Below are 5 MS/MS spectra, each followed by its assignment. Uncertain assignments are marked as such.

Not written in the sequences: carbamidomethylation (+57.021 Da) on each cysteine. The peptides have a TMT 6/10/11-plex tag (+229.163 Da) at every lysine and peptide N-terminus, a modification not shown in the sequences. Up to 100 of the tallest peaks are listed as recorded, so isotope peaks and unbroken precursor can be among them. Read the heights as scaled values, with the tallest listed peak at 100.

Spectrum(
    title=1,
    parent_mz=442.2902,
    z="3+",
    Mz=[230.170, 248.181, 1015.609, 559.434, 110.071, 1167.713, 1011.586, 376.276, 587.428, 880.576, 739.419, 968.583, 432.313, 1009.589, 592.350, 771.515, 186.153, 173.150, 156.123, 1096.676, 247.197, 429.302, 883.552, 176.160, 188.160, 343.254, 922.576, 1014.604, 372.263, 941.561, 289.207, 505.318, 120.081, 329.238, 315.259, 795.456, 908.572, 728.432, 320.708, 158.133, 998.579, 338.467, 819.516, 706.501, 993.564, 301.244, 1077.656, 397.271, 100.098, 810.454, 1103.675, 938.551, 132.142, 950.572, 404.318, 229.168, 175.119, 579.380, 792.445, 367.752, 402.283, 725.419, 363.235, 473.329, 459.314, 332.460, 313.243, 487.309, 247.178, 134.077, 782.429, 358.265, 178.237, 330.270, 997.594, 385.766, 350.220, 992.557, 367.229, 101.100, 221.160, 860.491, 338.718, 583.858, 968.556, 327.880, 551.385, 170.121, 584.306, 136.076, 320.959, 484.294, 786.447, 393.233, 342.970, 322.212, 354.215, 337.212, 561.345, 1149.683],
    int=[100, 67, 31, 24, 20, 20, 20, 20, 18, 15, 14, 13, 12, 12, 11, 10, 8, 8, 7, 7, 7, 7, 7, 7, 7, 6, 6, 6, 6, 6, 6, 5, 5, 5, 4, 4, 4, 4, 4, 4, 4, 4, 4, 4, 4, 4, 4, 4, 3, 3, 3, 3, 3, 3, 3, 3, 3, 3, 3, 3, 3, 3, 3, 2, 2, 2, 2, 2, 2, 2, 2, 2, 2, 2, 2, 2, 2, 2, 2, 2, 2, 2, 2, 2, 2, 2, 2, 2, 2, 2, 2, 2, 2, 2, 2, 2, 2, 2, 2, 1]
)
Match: not identified
Neutral mass: 1323.849 Da

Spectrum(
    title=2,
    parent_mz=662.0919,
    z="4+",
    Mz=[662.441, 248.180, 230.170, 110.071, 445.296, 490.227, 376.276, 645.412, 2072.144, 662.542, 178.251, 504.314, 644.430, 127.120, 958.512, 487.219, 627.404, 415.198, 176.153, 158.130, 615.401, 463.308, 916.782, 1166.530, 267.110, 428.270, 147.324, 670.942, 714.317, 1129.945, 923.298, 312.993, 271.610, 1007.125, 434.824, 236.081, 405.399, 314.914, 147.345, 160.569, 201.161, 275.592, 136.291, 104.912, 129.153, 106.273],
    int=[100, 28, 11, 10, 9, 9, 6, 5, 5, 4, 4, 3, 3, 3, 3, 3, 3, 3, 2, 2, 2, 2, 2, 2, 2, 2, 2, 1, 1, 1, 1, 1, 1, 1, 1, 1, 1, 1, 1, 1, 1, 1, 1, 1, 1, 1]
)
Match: unidentified
Neutral mass: 2644.338 Da

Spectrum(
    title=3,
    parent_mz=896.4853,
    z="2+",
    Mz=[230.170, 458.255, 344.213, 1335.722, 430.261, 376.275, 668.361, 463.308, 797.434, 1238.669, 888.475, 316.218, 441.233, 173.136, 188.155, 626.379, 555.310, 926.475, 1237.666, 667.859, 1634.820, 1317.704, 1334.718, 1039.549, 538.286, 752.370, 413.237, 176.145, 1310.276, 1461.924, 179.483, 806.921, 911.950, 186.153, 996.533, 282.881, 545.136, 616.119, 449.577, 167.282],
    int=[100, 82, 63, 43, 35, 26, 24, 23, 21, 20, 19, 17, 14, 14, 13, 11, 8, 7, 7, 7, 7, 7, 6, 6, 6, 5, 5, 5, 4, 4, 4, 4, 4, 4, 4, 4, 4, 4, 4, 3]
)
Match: unassigned
Neutral mass: 1790.956 Da

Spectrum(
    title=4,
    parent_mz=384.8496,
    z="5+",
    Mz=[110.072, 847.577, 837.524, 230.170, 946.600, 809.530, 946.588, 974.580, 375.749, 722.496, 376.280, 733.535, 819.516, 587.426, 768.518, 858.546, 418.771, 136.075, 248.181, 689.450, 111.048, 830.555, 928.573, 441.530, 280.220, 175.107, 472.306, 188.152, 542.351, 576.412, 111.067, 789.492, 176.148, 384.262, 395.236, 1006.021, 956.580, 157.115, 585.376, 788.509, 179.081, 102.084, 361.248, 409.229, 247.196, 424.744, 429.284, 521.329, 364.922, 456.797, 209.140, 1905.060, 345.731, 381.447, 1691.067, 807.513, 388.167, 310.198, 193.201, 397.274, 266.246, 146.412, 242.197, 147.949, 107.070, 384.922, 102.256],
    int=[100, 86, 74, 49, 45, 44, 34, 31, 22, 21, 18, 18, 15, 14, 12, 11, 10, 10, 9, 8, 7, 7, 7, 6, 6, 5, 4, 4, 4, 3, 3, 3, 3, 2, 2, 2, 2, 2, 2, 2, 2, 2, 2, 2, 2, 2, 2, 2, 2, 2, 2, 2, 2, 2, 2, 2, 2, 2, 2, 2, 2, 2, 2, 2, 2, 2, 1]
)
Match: KYSHVNKK (98%)
PTMs: only the fixed ones
Chemical formula: C77[13C]16H154N18[15N]4O20
Taxon: Homo sapiens
Neutral mass: 1919.212 Da
Peaks accounted for:
* 110.07 = H immonium
* 847.58 = y3
* 837.52 = b3
* 230.17 = intact tag
* 809.53 = a3
* 946.59 = a4
* 974.58 = b4
* 375.75 = b2++
* 722.50 = a2
* 376.28 = y1
* 733.54 = y2
* 819.52 = b3-H2O
* 587.43 = b1
* 136.08 = Y immonium
* 830.56 = y3-NH3
* 472.31 = int(NK)
* 542.35 = y5++
* 956.58 = b4-H2O
* 381.45 = precursor-NH3^5

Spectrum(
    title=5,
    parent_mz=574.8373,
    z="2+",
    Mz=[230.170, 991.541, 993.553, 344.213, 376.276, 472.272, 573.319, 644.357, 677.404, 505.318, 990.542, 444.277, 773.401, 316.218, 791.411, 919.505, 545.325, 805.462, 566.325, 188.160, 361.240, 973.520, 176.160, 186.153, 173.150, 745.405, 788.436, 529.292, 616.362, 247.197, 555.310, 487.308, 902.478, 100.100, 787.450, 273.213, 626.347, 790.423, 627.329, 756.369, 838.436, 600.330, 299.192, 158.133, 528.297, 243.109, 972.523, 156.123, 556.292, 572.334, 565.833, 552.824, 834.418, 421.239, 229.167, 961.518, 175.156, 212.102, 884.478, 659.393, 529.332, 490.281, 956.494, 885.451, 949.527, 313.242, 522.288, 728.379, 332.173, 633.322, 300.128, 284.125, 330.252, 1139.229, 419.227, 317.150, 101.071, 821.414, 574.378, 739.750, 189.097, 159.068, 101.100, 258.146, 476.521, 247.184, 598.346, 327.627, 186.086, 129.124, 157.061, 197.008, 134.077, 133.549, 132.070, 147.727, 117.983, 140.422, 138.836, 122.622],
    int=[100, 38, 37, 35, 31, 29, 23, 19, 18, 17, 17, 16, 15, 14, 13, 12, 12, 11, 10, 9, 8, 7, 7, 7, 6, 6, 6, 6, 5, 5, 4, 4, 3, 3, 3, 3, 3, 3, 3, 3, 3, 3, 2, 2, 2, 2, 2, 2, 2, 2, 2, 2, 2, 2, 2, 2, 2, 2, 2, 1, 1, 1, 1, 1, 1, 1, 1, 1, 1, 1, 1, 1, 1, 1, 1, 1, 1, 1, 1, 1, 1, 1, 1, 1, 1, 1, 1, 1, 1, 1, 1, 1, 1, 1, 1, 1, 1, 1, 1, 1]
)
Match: unassigned
Neutral mass: 1147.660 Da

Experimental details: Sample species: Homo sapiens. Secretomes dried, processed by SP3, digested with trypsin/LysC, TMT-labelled, pooled, high-pH reversed-phase fractionated into 8 fractions; nanoLC C18 50 cm, DDA on Q Exactive Plus or Orbitrap Fusion Lumos. Enzyme used for proteolysis: trypsin.